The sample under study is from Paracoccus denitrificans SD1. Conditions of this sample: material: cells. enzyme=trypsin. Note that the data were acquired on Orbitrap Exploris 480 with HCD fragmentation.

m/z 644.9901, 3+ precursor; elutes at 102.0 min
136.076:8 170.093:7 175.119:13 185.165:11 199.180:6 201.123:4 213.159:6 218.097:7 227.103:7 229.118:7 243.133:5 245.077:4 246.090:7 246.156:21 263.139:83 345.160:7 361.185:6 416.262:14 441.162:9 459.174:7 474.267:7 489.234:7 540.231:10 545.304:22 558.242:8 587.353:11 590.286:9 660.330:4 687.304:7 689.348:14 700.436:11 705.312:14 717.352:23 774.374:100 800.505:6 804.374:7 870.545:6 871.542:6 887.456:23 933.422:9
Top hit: EDVDVFVELIGGDEGIAR
Est. probability: 99%
Alternative assignments: nothing close
Molecular formula: C84H133N21O31
Mass error: +0.4 ppm
Explained intensity: 57%
Backbone bonds with an ion: 14 of 17
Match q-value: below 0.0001
Protein match: Homoserine dehydrogenase (Pden_3678, A1B8A1)
Protein positions: 80-97
Organism: Paracoccus denitrificans
Observed mass: 1931.948 Da
Stretches of unproven order: E1-D2, V3-D4, G15-I16
Peak annotations: [(175.119, "y1 +R"), (246.156, "y2 +A"), (416.262, "y4 +GI"), (545.304, "y5 +E"), (660.330, "y6 +D"), (717.352, "y7 +G"), (774.374, "y8 +G"), (887.456, "y9 +I"), (245.077, "b2 +ED"), (459.174, "b4 +VD"), (558.242, "b5 +V"), (705.312, "b6 +F"), (804.374, "b7 +V"), (933.422, "b8 +E"), (441.162, "b4-H2O"), (540.231, "b5-H2O"), (687.304, "b6-H2O"), (201.123, "int VE-CO"), (229.118, "int VE"), (243.133, "int EL")]
Likely interfering peptide: NMVTGASTADLAVILIDAR [z=3] - b2 246.090, b3 345.160, y3 361.185, y4 474.267, y5 587.353, y6 700.436, y8 870.545